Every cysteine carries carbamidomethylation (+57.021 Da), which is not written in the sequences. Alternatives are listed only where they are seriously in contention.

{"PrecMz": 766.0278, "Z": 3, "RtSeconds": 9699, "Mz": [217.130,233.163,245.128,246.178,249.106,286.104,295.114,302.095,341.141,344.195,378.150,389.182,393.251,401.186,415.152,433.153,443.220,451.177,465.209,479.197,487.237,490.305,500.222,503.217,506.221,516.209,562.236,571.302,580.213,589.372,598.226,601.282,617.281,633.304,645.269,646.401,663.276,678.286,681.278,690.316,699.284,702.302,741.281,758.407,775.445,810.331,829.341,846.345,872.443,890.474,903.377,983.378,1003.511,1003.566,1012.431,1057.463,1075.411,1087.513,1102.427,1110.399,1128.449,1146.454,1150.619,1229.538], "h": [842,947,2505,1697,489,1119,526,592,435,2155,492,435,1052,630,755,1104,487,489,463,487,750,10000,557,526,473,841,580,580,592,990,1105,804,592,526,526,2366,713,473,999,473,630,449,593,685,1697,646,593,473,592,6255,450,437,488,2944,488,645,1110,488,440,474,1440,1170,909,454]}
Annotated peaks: 246.18 y2 +VK, 393.25 y3 +F, 490.31 y4 +P, 589.37 y5 +V, 646.40 y6 +G, 775.45 y7 +E, 890.47 y8 +D, 1003.57 y9 +L, 1150.62 y10 +F, 598.23 b5, 699.28 b6 +T, 846.35 b7 +F, 903.38 b8 +G, 1075.41 b10 +DG, 1146.45 b11 +A, 758.41 y7-NH3, 872.44 y8-H2O, 286.10 b3-H2O, 580.21 b5-H2O, 1128.45 b11-H2O, 295.11 int. M(ox)F
ID: SDTM(ox)FTFGDGAFLDEGVPFVK
Confidence: very high, 99%
Not ruled out: -
Mods: oxidation on M4 | Monoisotopic mass: 2295.0406 Da | Bonds covered: 14 of 20 | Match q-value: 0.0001

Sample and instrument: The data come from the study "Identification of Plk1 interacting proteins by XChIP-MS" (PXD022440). The sample was sourced from Xenopus laevis. Proteins were proteolysed with trypsin. For these measurements the instrument was TripleTOF 4600.